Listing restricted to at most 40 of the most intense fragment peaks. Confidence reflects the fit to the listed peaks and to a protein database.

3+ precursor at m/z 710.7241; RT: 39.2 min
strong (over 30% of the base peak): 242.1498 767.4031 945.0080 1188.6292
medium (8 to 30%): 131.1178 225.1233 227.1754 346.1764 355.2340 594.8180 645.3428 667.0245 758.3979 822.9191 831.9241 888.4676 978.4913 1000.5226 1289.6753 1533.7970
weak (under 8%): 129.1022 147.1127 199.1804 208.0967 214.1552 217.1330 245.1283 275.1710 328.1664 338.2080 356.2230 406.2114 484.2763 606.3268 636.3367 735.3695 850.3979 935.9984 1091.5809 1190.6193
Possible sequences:
1) LQLLEPFTPIKDESLMGAK: 0.99
Modifications: none | Chemical formula: C97H160N22O29S | Precursor error: +2.9 ppm | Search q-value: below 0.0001 | Source protein: Aconitate hydratase A (Celly_0466, F0R9H9) | Position in protein: 539-557 | Taxon: Cellulophaga lytica | Residues the ladder does not order: L1-Q2, P6-F7, S14-L15, G17-A18
Annotation: 129.1022 [y1-H2O]; 147.1127 [y1]; 199.1804 [int LL-CO]; 214.1552 [a2]; 217.1330 [int PF-CO]; 225.1233 [b2-NH3]; 227.1754 [int LL]; 242.1498 [b2]; 245.1283 [int PF]; 275.1710 [y3]; 328.1664 [int PFT-H2O]; 338.2080 [b3-NH3]; 346.1764 [int PFT]; 355.2340 [b3]; 406.2114 [y4]; 484.2763 [int QLLE]; 594.8180 [y11++]; 606.3268 [y6]; 636.3367 [y12-H2O++]; 645.3428 [y12++]; 735.3695 [y7]; 758.3979 [y14-H2O++]; 767.4031 [y14++]; 822.9191 [y15-H2O++]; 831.9241 [y15++]; 850.3979 [y8]; 888.4676 [y16++]; 935.9984 [y17-H2O++]; 945.0080 [y17++]; 978.4913 [y9]; 1000.5226 [y18-NH3++]; 1091.5809 [y10]; 1188.6292 [y11]; 1289.6753 [y12]; 1533.7970 [y14]

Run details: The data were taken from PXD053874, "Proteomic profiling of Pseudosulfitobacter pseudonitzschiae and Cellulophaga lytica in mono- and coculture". Species in the dataset: Cellulophaga lytica and Pseudosulfitobacter pseudonitzschiae. Sample details: material: cells from agar colonies; medium: RMAR agar (1.2% agar). Digestion protease: trypsin. Data were collected with HCD fragmentation on Orbitrap Exploris 480.